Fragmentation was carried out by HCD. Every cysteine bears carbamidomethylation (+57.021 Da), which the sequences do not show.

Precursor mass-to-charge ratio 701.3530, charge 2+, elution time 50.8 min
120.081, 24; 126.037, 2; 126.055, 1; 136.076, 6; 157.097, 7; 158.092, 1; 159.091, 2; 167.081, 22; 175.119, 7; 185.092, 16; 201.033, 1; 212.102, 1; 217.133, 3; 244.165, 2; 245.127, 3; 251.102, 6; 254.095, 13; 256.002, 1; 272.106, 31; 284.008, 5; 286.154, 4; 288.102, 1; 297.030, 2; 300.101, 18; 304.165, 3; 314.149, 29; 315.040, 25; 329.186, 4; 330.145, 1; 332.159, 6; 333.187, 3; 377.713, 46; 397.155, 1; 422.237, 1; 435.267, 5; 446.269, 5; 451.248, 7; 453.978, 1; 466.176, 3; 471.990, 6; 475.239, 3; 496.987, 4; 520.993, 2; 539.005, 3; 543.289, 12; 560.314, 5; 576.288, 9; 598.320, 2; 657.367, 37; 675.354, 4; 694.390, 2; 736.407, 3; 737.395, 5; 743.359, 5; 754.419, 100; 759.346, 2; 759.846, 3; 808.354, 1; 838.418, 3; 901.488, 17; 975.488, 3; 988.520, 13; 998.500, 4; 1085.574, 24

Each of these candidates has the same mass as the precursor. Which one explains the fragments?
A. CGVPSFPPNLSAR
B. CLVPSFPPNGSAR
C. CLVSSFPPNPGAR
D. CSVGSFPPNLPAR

Candidate A. The counts of b and y ions that match are 13 for A, 2 for B, 1 for C and 1 for D.

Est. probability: 99%
Peak annotations:
- imm F, 120.081
- internal GV, 157.097
- y1-17, 158.092
- internal PS-18, 167.081
- y1, 175.119
- internal PS, 185.092
- internal PN, 212.102
- internal FP-28, 217.133
- internal FP, 245.127
- internal PSF-18, 314.149
- y6^2, 329.186
- internal PSF, 332.159
- y3, 333.187
- y7^2, 377.713
- internal PPNL, 422.237
- y4, 446.269
- y8^2, 451.248
- y10^2, 543.289
- y5, 560.314
- y6, 657.367
- y7-18, 736.407
- y7-17, 737.395
- y7, 754.419
- y8, 901.488
- y9, 988.520
- y10, 1085.574